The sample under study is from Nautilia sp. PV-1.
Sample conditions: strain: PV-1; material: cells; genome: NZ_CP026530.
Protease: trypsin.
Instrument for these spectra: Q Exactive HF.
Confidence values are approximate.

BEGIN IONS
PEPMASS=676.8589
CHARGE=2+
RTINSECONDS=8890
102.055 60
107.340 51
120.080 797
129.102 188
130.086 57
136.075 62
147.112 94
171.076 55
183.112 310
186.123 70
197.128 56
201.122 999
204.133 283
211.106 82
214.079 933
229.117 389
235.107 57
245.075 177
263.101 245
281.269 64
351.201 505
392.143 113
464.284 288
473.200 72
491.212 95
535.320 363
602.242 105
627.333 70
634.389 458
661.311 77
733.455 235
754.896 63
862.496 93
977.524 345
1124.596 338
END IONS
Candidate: EVFDEVVALFGK (very strong, 99%)
Chemical formula: C64H97N13O19; Theoretical neutral mass: 1351.7024 Da; Intensity explained: 79%; Bonds covered: 10 of 11; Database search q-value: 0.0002; Protein: Isoleucine--tRNA ligase (ileS, B9L8Z9); Residues: 693-704; Precursor neutral mass: 1351.703 Da; Residues the ladder does not order: E1-V2
Labelled peaks: 147.112 y(1), 204.133 y(2), 351.201 y(3), 464.284 y(4), 535.320 y(5), 634.389 y(6), 733.455 y(7), 862.496 y(8), 977.524 y(9), 1124.596 y(10), 229.117 b(2), 491.212 b(4), 129.102 y(1)-H2O, 130.086 y(1)-NH3, 186.123 y(2)-H2O, 211.106 b(2)-H2O, 473.200 b(4)-H2O, 602.242 b(5)-H2O, 102.055 a(1), 201.122 a(2), 235.107 int(FD-CO), 245.075 int(DE), 263.101 int(FD), 392.143 int(FDE), 120.080 immonium F